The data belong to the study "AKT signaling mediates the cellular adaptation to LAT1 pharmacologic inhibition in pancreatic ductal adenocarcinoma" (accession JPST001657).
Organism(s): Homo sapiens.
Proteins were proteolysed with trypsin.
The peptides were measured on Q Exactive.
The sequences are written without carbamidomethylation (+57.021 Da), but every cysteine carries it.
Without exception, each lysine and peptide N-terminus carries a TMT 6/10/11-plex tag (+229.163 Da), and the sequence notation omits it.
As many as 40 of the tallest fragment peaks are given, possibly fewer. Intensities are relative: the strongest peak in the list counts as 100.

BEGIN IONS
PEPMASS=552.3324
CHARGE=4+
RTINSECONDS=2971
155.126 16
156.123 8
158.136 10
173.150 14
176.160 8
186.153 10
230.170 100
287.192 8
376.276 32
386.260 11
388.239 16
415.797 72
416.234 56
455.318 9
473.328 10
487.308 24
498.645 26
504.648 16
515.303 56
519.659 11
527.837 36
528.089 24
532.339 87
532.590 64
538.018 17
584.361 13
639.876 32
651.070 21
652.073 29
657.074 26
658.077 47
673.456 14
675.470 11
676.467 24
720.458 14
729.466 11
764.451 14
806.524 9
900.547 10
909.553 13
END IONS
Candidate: GEVPPKET[+79.9663]PKK
Estimated probability: 98%
Other candidates: none
Monoisotopic mass: 2205.2945 Da; Matched intensity: 45%; Bond coverage: 5 of 10; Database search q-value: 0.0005; Species: Homo sapiens
Fragment matches: 230.170 -> intact tag, 415.797 -> y3^2+, 515.303 -> b3, 416.234 -> b2, 527.837 -> precursor-H3PO4^4+, 639.876 -> b8-H3PO4^2+, 376.276 -> y1, 487.308 -> a3, 528.089 -> precursor-H3PO4^4+ M+1, 388.239 -> a2, 584.361 -> int PKE, 287.192 -> b1